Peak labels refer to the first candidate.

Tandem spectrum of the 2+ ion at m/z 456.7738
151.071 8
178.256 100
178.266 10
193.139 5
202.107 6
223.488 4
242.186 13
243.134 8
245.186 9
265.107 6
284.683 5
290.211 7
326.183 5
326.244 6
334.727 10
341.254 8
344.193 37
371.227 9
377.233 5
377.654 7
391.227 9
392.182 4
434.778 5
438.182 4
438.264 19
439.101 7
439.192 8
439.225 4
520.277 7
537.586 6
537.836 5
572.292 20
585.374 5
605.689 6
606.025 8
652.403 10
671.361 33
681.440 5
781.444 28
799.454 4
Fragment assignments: b2 at 242.186; y2-18 at 243.134; b3 at 341.254; b7(2+) at 391.227; y5 at 572.292; b6 at 652.403; y6 at 671.361; b7 at 781.444; y7 at 799.454
Assignment: IKVPDVEL - near certain, 98%
Chemical formula: C42H73N9O13 | Precursor mass error: +0.3 ppm | Matched intensity: 28% | Bonds covered: 5 of 7 | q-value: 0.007 | Species: Homo sapiens | Precursor neutral mass: 911.533 Da | Order not fixed by the main ion series: P4-V6

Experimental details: In terms of species, the sample is from Homo sapiens. Experimental condition: material: brain tumor tissue; clinical group: medulloblastoma; extract: HLA class I immunoprecipitation (W6/32). Keep in mind that nobody digested this sample with a protease before measuring it. Run on Orbitrap Fusion Lumos, fragmented with CID.